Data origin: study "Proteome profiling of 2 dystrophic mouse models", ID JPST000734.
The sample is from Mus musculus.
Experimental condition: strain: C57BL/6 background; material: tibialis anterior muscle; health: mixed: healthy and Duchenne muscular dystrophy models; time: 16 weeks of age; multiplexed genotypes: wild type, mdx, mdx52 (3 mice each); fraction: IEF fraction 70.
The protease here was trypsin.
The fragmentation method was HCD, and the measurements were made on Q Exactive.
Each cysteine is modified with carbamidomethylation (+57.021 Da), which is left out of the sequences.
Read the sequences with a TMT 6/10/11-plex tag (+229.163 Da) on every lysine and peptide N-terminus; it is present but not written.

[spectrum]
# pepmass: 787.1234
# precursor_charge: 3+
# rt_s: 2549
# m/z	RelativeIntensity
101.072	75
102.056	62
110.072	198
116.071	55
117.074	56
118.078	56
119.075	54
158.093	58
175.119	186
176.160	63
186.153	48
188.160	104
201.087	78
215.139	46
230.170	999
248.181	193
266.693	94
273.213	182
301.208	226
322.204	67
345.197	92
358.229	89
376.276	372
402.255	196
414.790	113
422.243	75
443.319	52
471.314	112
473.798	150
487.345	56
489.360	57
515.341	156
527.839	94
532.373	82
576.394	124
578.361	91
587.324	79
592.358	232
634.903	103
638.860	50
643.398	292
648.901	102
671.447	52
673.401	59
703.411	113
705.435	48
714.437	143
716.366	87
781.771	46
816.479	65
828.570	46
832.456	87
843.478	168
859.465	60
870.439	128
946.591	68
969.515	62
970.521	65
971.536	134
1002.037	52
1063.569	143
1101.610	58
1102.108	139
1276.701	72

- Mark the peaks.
  230.170 is tag ion | 376.276 is y1 | 592.358 is b7^2+ | 301.208 is b1 | 273.213 is a1 | 1063.569 is y7 | 576.394 is y3 | 414.790 is b4^2+ | 471.314 is b3 | 648.901 is b8^2+ | 527.839 is b6^2+ | 358.229 is b2 | 102.056 is imm. E | 489.360 is y2 | 443.319 is a3 | 705.435 is y4 | 828.570 is b4

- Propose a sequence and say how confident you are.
  AGLKPEELPTCESLK, 99%

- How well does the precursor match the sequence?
  Calculated m/z: 787.1218; error: +2.0 ppm.

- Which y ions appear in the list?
  y1, y2, y3, y4 and y7.

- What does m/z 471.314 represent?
  The peak at m/z 471.314 is the ion b3, which here means the first 3 residues (AGL), charge 1+.